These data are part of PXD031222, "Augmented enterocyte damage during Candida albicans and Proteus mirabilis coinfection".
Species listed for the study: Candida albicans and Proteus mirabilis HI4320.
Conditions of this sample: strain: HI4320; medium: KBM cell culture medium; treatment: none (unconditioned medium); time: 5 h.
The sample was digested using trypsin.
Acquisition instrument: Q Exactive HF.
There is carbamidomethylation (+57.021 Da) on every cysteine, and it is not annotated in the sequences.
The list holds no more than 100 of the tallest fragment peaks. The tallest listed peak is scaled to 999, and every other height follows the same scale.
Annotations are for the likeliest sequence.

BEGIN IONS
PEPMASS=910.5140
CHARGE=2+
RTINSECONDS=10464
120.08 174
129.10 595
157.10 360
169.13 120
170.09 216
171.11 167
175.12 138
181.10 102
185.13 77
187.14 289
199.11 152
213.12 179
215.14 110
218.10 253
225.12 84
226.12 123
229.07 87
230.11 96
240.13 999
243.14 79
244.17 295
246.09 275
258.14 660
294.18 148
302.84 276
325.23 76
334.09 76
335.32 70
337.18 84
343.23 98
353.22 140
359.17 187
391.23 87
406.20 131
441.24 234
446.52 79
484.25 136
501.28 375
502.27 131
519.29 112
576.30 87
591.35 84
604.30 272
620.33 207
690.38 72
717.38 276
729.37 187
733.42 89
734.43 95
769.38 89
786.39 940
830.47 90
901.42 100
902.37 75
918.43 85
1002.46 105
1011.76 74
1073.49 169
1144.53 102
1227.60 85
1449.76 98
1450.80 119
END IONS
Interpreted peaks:
y2 +PK	244.17
y3 +F	391.23
y4 +Q	519.29
y5 +T	620.33
y6 +L	733.42
b2 +GV	157.10
b3 +T	258.14
y4-NH3	502.27
b3-H2O	240.13
b4-H2O	353.22
a2	129.10
int. LEY	406.20
int. PTLEY	604.30
int. PTLEYI	717.38
F immonium	120.08
Potential peptides:
1. GVTIPTLEYILTQFPK (prob. 0.90)
PTMs: none; Error: +0.2 ppm; Matched intensity: 39%; Bond coverage: 7 of 15; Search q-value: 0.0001; Source protein: Phosphodiesterase (PMI0361, B4EUU3); Residues: 111-126; Taxon: Proteus mirabilis; Precursor neutral mass: 1819.013 Da
Looks chimeric with: NMITGAAQMDGAILVVAATDGPMPQTR [z=3] - y1 175.12, b2 246.09, b3 359.17, y4 501.28, y6 729.37, y7 786.39, y8 901.42, y9 1002.46